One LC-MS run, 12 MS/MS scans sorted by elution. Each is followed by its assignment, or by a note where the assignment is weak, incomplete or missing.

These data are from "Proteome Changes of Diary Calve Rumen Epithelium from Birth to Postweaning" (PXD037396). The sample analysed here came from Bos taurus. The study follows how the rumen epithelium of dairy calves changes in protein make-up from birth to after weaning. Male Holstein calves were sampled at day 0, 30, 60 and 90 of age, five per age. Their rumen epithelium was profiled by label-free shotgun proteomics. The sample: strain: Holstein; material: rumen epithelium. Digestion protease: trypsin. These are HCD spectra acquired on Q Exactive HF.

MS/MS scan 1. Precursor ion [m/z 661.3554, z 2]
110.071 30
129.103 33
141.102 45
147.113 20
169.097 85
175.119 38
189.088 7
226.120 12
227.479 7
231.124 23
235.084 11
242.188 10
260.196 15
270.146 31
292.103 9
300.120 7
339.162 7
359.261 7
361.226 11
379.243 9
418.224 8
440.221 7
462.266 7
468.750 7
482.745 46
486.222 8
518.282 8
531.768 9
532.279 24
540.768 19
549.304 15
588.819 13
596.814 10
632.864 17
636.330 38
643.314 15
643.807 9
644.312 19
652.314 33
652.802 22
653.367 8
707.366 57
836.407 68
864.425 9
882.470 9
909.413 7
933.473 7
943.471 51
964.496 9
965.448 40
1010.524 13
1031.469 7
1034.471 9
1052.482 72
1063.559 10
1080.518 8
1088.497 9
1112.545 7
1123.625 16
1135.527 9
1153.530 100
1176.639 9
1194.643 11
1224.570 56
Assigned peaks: 110.071: imm. H, 129.103: y1-H2O+, 147.113: y1+, 242.188: b2+, 379.243: b3+, 518.282: y4+, 531.768: y9-H2O++, 540.768: y9++, 933.473: b8+, 943.471: y8+, 1080.518: y9+
Sequence: LKHPQAEEIEK, highly likely, 85%
Chemical formula: C58H96N16O19; Cleavages seen: 5 of 10; Precursor neutral mass: 1320.696 Da; Order not shown by the fragments: L1-K2, P4-E7, I9-E10

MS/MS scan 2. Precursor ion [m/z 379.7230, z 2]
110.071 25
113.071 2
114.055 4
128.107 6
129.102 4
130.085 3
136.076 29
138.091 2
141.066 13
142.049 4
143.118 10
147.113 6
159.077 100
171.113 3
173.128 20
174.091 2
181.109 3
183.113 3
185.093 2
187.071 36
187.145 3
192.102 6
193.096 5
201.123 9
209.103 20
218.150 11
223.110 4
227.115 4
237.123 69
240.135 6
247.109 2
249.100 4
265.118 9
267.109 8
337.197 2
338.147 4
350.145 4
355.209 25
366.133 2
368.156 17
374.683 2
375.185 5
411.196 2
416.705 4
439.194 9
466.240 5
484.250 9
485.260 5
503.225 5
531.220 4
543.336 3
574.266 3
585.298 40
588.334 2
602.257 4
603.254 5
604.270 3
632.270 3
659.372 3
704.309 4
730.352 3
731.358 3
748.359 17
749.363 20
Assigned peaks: 129.102: y1-H2O+, 130.085: y1-NH3+, 143.118: a2+, 147.113: y1+, 171.113: b2+, 201.123: y2-NH3+, 218.150: y2+, 588.334: y5+, 659.372: y6+
Sequence: VALQEAK, about even, 45%; else VALQAEK, less likely, 15%; else VAVDNIK, less likely, 10%
More than one peptide fits the precursor and some of the fragments.
Precursor neutral mass: 757.431 Da

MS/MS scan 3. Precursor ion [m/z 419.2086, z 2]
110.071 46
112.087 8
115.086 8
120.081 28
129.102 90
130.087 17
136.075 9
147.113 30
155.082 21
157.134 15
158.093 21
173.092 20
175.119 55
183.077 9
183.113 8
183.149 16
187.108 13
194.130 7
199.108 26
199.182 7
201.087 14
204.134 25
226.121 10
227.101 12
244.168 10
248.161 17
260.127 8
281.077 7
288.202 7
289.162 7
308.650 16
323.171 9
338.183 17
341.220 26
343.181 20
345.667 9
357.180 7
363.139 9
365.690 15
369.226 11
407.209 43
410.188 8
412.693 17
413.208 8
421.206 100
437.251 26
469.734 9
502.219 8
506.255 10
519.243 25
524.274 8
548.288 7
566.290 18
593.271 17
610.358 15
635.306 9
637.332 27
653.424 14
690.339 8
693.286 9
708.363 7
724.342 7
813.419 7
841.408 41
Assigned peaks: 112.087: imm. R-NH3, 136.075: imm. Y, 158.093: y1-NH3+, 173.092: a2+, 175.119: y1+, 183.077: b2-H2O+, 201.087: b2+, 338.183: y2+, 437.251: y3+, 548.288: y4-H2O+, 566.290: y4+, 637.332: y5+, 708.363: y6+
Sequence: EAAEVYR, almost certain, 99%
Chemical formula: C36H56N10O13; Cleavages seen: 6 of 6; Precursor neutral mass: 836.403 Da; Order not shown by the fragments: none

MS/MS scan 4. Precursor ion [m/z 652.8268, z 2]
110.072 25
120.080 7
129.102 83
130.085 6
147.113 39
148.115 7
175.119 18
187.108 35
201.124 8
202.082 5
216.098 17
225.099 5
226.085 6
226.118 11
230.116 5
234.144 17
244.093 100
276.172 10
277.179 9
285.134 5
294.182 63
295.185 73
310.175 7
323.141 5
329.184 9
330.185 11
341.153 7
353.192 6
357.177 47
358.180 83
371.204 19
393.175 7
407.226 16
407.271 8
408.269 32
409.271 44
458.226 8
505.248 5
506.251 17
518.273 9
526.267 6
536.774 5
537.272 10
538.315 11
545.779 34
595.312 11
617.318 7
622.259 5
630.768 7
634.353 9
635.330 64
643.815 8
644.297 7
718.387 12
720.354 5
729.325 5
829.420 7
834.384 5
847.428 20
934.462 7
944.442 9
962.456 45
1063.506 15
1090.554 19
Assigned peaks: 110.072: imm. H, 120.080: imm. F, 129.102: y1-H2O+, 130.085: y1-NH3+, 147.113: y1+, 148.115: y1+ M+1, 187.108: a2+, 234.144: y2+, 285.134: b5-H2O++, 353.192: y3-H2O+, 371.204: y3+, 458.226: b4+, 518.273: y4+, 536.774: y9-H2O++, 537.272: y9-NH3++, 545.779: y9++, 595.312: y10++, 643.815: prec-H2O++, 718.387: y6+, 829.420: y7-H2O+, 847.428: y7+, 934.462: b8+, 944.442: y8-H2O+, 962.456: y8+, 1090.554: y9+
Sequence: DVKDESLFHSK, almost certain, 99%
Chemical formula: C57H89N15O20; Cleavages seen: 9 of 10; Precursor neutral mass: 1303.639 Da; Order not shown by the fragments: S6-L7

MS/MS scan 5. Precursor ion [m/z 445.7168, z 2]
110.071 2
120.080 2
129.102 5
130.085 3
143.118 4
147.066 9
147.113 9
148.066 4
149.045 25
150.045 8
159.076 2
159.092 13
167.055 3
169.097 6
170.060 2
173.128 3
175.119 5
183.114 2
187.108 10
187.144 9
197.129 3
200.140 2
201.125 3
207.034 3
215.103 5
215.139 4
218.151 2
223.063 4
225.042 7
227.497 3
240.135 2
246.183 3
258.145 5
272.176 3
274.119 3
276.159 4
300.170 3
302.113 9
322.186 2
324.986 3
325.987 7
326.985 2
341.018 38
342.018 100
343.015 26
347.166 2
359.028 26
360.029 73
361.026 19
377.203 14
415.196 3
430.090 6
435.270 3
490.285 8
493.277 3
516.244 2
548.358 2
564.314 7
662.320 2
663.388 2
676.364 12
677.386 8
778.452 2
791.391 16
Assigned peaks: 129.102: y1-H2O+, 130.085: y1-NH3+, 147.113: y1+, 159.092: imm. W, 201.125: a2+, 246.183: y2+, 415.196: b3+, 662.320: y5+
Sequence: LDWDDVK, more likely than not, 70%
Precursor neutral mass: 889.419 Da

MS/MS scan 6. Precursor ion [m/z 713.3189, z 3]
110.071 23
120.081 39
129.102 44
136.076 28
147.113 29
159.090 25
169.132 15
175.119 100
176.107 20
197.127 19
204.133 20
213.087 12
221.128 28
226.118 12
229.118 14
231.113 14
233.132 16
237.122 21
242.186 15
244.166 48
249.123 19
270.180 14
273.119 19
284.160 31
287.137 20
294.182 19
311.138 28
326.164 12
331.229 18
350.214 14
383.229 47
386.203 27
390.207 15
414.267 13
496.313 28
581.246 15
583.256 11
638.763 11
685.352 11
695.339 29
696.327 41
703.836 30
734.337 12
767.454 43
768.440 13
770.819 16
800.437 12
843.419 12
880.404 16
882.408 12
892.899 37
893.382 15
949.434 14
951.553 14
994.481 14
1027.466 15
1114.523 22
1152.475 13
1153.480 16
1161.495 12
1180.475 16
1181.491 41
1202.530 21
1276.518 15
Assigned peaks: 110.071: imm. H, 120.081: imm. F, 129.102: y1-H2O+, 136.076: imm. Y, 147.113: y1+, 159.090: imm. W, 204.133: y2+, 221.128: a2+, 231.113: b2-H2O+, 249.123: b2+, 390.207: y3+, 581.246: y11++, 638.763: y12++, 770.819: y14++, 843.419: y8+, 1161.495: y11+, 1276.518: y12+
Sequence: FTYSVTYDGC[Carbamidomethyl]TSHTGAWGK, highly likely, 90%
Chemical formula: C95H132N24O31S; Cleavages seen: 8 of 18; Precursor neutral mass: 2136.935 Da; Order not shown by the fragments: F1-T2, Y3-V5, T6-Y7, G9-T11, S12-A16

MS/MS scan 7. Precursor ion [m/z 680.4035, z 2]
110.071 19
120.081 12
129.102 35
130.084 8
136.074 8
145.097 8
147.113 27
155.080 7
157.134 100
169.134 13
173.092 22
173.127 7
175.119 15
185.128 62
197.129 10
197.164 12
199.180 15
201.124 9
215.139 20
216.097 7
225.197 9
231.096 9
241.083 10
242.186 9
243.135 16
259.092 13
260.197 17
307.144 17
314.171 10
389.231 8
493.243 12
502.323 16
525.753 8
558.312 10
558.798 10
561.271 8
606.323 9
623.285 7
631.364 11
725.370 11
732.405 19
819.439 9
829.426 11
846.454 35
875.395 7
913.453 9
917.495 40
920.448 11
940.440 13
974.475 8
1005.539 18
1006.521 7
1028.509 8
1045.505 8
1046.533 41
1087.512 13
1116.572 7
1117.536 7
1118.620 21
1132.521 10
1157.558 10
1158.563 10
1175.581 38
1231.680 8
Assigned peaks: 129.102: y1-H2O+, 130.084: y1-NH3+, 147.113: y1+, 242.186: b2+, 307.144: y2+, 493.243: y4+, 606.323: y5+, 819.439: y7+, 1005.539: y9+, 1118.620: y10+
Sequence: KLISVNVLSVC[Carbamidomethyl]K, highly likely, 90%
Chemical formula: C60H110N16O17S; Cleavages seen: 7 of 11; Precursor neutral mass: 1358.792 Da; Order not shown by the fragments: K1-L2, S4-V5, N6-V7, S9-V10
Further peaks fit a co-eluting peptide: ALEEANTELELK (2+, m/z 680.35): 185.128: b2+, 260.197: y2+, 314.171: b3+, 502.323: y4+, 631.364: y5+, 846.454: y7+, 917.495: y8+, 1046.533: y9+, 1175.581: y10+

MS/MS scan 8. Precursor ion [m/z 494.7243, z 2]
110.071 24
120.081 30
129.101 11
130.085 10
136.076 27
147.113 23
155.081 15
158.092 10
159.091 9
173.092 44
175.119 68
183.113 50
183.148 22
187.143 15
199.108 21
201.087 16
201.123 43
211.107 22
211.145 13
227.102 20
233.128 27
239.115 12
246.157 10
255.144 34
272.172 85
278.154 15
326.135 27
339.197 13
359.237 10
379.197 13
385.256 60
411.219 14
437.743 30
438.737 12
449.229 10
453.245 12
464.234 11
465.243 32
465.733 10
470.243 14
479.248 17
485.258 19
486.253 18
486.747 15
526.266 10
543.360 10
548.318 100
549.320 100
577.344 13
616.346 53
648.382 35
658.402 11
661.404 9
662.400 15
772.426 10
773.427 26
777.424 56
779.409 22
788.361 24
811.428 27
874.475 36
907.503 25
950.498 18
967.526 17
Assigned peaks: 120.081: imm. F, 129.101: y1-H2O+, 130.085: y1-NH3+, 147.113: y1+, 173.092: a2+, 201.087: b2+, 278.154: y2+, 379.197: y3+, 526.266: y4+, 788.361: y6+
Sequence: AEDFFTMK, highly likely, 90%
Chemical formula: C45H65N9O14S; Cleavages seen: 5 of 7; Precursor neutral mass: 987.434 Da; Order not shown by the fragments: A1-E2, D3-F4
Further peaks fit a co-eluting peptide: LPEAAFLAR (2+, m/z 494.29): 175.119: y1+, 211.145: b2+, 246.157: y2+, 359.237: y3+, 577.344: y5+, 648.382: y6+, 777.424: y7+, 874.475: y8+

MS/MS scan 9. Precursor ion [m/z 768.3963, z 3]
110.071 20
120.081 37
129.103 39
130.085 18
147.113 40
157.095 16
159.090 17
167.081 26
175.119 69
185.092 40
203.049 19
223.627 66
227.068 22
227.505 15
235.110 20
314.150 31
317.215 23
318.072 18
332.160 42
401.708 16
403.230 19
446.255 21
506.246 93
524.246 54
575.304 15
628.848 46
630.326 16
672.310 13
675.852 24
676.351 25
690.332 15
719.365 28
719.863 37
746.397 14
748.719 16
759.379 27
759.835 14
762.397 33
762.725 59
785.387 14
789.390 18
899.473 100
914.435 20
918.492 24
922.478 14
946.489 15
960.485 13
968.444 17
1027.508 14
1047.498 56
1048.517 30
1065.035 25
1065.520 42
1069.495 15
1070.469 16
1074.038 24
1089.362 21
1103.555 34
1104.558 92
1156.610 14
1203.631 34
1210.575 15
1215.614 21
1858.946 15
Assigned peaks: 110.071: imm. H, 175.119: y1+, 223.627: y3++, 401.708: y6++, 506.246: b4+, 524.246: b9++, 628.848: y10++, 630.326: b11++, 672.310: y5-NH3+, 762.397: prec-H2O+++, 762.725: prec-NH3+++, 785.387: y6-NH3+, 899.473: y15++, 914.435: b8-H2O+, 1027.508: y8-NH3+, 1047.498: b9+, 1065.035: b18++, 1065.520: y18-NH3++, 1074.038: y18++
Sequence: RPHDPETVDLVLELQDRDR, highly likely, 90%
Chemical formula: C97H159N31O34; Cleavages seen: 7 of 18; Precursor neutral mass: 2302.167 Da; Order not shown by the fragments: P2-D4, P5-D9, L10-V11, L12-E13, L14-D16, R17-D18

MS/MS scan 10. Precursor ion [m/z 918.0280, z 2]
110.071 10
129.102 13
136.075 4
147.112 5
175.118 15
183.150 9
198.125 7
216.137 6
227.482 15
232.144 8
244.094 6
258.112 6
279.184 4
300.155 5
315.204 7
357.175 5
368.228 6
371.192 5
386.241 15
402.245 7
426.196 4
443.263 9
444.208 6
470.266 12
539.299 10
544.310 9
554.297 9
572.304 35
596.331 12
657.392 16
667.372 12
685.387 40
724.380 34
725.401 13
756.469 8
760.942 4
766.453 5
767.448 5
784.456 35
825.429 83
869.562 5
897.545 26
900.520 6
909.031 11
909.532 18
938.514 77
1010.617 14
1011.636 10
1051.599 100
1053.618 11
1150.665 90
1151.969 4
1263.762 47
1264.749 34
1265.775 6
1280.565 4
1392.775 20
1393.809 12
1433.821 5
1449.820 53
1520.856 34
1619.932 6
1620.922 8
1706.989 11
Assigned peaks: 110.071: imm. H, 175.118: y1+, 198.125: b2-H2O+, 216.137: b2+, 232.144: y2+, 300.155: internal GEI, 315.204: b3+, 357.175: internal VAGE, 368.228: b4-H2O+, 371.192: internal AGEI, 386.241: b4+, 402.245: y4+, 443.263: b5+, 539.299: y5+, 544.310: a6+, 554.297: b6-H2O+, 572.304: b6+, 596.331: y6+, 657.392: a7+, 667.372: y7+, 685.387: b7+, 724.380: y8+, 725.401: y15++, 760.942: y16++, 766.453: b8-H2O+, 784.456: b8+, 825.429: y9+, 897.545: b9+, 909.031: prec-H2O++, 909.532: prec-NH3++, 938.514: y10+, 1010.617: b10+, 1051.599: y11+, 1150.665: y12+, 1263.762: y13+, 1392.775: y14+, 1433.821: b15+, 1449.820: y15+, 1520.856: y16+, 1619.932: y17+, 1620.922: y17+ M+1
Sequence: KSVAGEIVLITGAGHGIGR, almost certain, 99%
Chemical formula: C80H139N25O24; Cleavages seen: 16 of 18; Precursor neutral mass: 1834.041 Da; Order not shown by the fragments: K1-S2, G16-I17

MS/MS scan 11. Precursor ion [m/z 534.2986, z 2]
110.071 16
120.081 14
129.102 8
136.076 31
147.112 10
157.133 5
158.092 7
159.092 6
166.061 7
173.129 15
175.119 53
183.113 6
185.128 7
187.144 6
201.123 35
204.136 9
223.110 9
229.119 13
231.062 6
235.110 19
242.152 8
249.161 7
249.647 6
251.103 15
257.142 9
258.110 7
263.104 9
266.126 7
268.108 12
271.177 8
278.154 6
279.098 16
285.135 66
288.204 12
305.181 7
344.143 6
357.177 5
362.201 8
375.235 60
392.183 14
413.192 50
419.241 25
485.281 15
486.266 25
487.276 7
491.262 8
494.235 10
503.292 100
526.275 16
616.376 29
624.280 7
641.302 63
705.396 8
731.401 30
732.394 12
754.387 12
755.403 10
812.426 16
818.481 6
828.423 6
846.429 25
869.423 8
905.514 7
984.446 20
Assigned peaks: 120.081: imm. F, 129.102: y1-H2O+, 147.112: y1+, 204.136: y2+, 362.201: y4+, 755.403: y7+, 812.426: y8+
Sequence: AAIGFFVTGGK, highly likely, 90%
Chemical formula: C51H78N12O13; Cleavages seen: 5 of 10; Precursor neutral mass: 1066.583 Da; Order not shown by the fragments: A1-I3, F5-V7, T8-G9

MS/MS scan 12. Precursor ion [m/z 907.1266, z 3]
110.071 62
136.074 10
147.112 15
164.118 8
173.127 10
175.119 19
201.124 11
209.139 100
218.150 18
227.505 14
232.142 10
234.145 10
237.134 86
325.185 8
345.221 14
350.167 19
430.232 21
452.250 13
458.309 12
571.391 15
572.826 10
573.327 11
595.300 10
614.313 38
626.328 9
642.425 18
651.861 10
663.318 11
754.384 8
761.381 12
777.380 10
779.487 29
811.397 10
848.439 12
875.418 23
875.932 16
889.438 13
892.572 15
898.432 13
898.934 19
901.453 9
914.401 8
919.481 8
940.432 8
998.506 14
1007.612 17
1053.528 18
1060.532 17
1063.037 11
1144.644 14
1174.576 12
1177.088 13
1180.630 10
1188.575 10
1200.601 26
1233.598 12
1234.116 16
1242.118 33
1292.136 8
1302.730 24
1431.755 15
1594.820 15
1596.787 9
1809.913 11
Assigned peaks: 110.071: imm. H, 136.074: imm. Y, 175.119: y1+, 209.139: a2+, 232.142: y2+, 237.134: b2+, 345.221: y3+, 350.167: b3-H2O+, 458.309: y4+, 571.391: y5+, 572.826: y10++, 573.327: y10++ M+1, 595.300: b5+, 642.425: y6+, 651.861: y12++, 779.487: y7+, 848.439: y15++, 892.572: y8+, 901.453: prec-NH3+++, 914.401: b16++, 998.506: y18++, 1007.612: y9+, 1063.037: y19++, 1144.644: y10+, 1233.598: y22-NH3++, 1242.118: y22++, 1302.730: y12+, 1431.755: y13+, 1594.820: y14+, 1809.913: y16+
Sequence: HVMNLESVNTYEGTHDIHALILGR, almost certain, 99%
Chemical formula: C118H187N35O37S; Cleavages seen: 18 of 23; Precursor neutral mass: 2718.358 Da; Order not shown by the fragments: H1-V2, M3-L5, S7-V8, G13-T14